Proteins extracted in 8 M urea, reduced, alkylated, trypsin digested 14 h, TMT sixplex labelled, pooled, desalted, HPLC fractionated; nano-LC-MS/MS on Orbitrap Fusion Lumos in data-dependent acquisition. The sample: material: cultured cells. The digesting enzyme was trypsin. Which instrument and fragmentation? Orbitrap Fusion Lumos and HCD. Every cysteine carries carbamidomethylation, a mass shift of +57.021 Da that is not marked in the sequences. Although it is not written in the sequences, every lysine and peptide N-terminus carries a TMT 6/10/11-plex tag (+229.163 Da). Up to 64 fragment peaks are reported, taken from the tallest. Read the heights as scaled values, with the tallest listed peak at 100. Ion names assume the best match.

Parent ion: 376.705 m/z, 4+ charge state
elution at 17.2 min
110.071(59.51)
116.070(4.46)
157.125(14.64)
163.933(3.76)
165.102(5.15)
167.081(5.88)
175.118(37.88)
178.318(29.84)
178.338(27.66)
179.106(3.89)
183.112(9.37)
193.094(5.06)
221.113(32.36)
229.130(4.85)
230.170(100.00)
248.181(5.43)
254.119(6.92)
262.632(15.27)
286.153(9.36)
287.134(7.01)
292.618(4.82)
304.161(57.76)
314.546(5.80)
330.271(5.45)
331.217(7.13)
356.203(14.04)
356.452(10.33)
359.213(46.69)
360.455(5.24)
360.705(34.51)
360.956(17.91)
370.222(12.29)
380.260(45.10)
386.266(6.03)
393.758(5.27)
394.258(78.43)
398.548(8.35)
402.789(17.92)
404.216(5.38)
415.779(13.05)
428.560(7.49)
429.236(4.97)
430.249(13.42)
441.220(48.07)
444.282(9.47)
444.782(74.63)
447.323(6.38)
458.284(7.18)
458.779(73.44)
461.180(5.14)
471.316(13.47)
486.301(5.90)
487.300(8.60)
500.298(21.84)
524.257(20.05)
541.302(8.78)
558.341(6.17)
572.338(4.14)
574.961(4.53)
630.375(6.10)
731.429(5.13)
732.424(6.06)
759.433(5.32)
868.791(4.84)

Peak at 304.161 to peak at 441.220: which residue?
A difference of 137.059 is observed; it matches histidine (H), residue mass 137.059.

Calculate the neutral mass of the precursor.
Result 1502.791 Da; calc: (m/z − 1.00728) × 4.

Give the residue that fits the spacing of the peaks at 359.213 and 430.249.
Taking the difference yields 71.036, in agreement with alanine (A), residue mass 71.037.

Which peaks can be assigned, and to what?
ion	m/z
y(1)	175.118
y(2)	304.161
y(3)	441.220
y(3)++	221.113
b(1)	359.213
b(2)	430.249
b(3)++	394.258
b(4)++	458.779
y(2)-H2O	286.153
y(2)-NH3	287.134
y(4)-CH4SO	524.257
a(1)	331.217
prec-CH4SO++++	360.705
internal AKE	558.341
imm(H)	110.071
cleaved tag	230.170
prec-CH4SO++++ isotope	360.956

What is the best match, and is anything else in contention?
EAKEM[+15.9949]HER
Assignment confidence: 0.99

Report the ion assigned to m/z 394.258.
The peak at m/z 394.258 is the ion b(3)++, which here means the first 3 residues (EAK), charge 2+.